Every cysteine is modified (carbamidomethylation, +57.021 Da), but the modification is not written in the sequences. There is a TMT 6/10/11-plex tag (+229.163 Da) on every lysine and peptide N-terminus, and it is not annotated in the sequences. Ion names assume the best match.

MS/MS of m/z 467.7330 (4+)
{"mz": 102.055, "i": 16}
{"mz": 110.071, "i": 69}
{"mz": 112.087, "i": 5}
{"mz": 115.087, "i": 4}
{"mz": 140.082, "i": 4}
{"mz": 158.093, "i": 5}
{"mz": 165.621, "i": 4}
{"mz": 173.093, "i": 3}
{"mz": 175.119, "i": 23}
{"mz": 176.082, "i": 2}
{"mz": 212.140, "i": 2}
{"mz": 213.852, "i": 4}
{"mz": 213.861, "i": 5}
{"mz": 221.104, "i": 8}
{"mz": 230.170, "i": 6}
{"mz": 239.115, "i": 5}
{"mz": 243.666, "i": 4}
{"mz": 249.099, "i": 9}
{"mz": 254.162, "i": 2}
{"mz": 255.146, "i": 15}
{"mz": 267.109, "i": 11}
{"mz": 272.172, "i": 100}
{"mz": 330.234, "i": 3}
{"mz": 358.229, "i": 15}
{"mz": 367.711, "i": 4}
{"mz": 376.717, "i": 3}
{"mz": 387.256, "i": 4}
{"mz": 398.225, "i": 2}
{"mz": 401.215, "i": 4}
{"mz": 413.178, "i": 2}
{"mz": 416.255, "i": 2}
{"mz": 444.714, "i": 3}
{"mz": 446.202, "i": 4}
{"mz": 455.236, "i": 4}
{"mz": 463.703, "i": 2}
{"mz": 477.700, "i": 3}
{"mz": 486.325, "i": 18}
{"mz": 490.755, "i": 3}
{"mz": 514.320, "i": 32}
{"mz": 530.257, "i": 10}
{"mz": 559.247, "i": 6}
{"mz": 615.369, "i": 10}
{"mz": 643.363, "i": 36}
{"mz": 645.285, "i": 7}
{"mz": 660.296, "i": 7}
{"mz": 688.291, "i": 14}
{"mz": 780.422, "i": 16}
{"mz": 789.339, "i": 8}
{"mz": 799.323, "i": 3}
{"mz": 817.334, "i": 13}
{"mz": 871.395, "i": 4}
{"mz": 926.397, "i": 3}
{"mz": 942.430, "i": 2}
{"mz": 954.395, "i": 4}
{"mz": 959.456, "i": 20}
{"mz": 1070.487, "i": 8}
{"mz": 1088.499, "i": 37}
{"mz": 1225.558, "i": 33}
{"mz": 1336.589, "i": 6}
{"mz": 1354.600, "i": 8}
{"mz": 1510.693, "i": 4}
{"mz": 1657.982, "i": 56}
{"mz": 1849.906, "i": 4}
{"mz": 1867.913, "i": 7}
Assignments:
175.119: y(1)
272.172: y(2)
401.215: y(3)
530.257: y(4)
645.285: y(5)
444.714: y(7)^2+
959.456: y(8)
1088.499: y(9)
1225.558: y(10)
1354.600: y(11)
1510.693: y(13)
358.229: b(1)
514.320: b(3)
643.363: b(4)
780.422: b(5)
455.236: b(6)^2+
490.755: b(7)^2+
158.093: y(1)-NH3
254.162: y(2)-H2O
255.146: y(2)-NH3
871.395: y(7)-NH3
942.430: y(8)-NH3
1070.487: y(9)-H2O
1336.589: y(11)-H2O
398.225: b(2)-NH3
330.234: a(1)
387.256: a(2)
486.325: a(3)
615.369: a(4)
1867.913: prec
239.115: int EH-CO
249.099: int EH-H2O
267.109: int EH
102.055: immonium E
110.071: immonium H
112.087: immonium R-NH3
230.170: tag ion
Assignment: QGVEHEASRDEEPR
Match confidence: 99%
Competing matches: n/a
Mods: only the fixed ones | Theoretical neutral mass: 1866.9023 Da | Precursor error: +0.3 ppm | Share of listed intensity explained: 76% | Backbone bonds with an ion: 11 of 13 | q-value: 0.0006 | Observed mass: 1866.903 Da

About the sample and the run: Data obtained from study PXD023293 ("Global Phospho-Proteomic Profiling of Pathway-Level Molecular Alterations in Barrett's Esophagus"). The material is from Homo sapiens. The protein sample was treated with trypsin for digestion. Data were collected on Q Exactive HF-X. Fragment m/z values are singly charged equivalents where a charge could be assigned, and as recorded otherwise.